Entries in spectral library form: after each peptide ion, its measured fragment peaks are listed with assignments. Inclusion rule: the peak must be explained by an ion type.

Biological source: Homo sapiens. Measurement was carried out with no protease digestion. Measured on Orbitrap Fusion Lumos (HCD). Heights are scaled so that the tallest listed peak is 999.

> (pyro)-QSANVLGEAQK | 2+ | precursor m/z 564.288
129.102 654 y1-H2O
147.113 225 y1
171.076 132 a2
258.145 125 y2-NH3
346.209 158 y3
356.155 158 a4
384.151 523 b4
455.224 179 a5
483.220 699 b5
532.272 891 y5
555.779 119 precursor-NH3++
645.357 999 y6
744.421 289 y7
Confidence: 99%

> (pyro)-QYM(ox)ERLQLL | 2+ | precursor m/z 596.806
132.102 358 y1
136.076 303 immonium Y
242.150 84 int LQ
245.186 368 y2
247.108 131 a2
354.144 110 b5++
422.138 200 b3
707.280 333 b5
771.475 105 y6
820.366 367 b6
884.428 205 b7-CH4SO
920.428 97 a7
948.421 999 b7
1033.515 187 a8
1061.513 314 b8
Confidence: 99%

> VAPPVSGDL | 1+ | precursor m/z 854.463
169.133 12 int PV-CO
195.113 16 int PP
197.128 15 int PV
260.087 10 int SGD
284.160 11 int PVS
294.181 104 int PPV
365.218 14 b4
381.213 45 int PPVS
391.182 12 y4
438.234 15 int PPVSG
456.209 19 int PVSGD
551.319 10 b6
553.262 91 int PPVSGD
587.304 107 y6
666.346 28 y7-H2O
684.356 999 y7
755.394 10 y8
Confidence: 99%

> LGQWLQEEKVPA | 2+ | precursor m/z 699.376
187.108 999 y2
242.150 49 int LQ
299.171 112 b3
485.250 79 b4
515.248 53 int QEEK
614.315 111 y10++
855.438 55 b7
984.477 86 b8
1112.576 99 b9
1193.627 106 b10-H2O
1211.642 407 b10
Confidence: 99%

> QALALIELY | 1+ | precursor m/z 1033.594
185.128 230 int AL
199.180 158 int LI-CO
200.103 360 b2
227.176 135 int LI
243.134 166 int IE
256.165 314 int ALA
285.193 103 a3
298.213 184 int LAL
313.187 722 b3
356.219 187 int LIE
366.213 391 b4-H2O
367.197 936 b4-NH3
369.250 351 int ALAL
384.224 999 b4
427.253 224 int ALIE
469.314 270 a5
479.298 131 b5-H2O
480.282 540 b5-NH3
497.309 563 b5
592.383 97 b6-H2O
739.433 115 b7
Confidence: 99%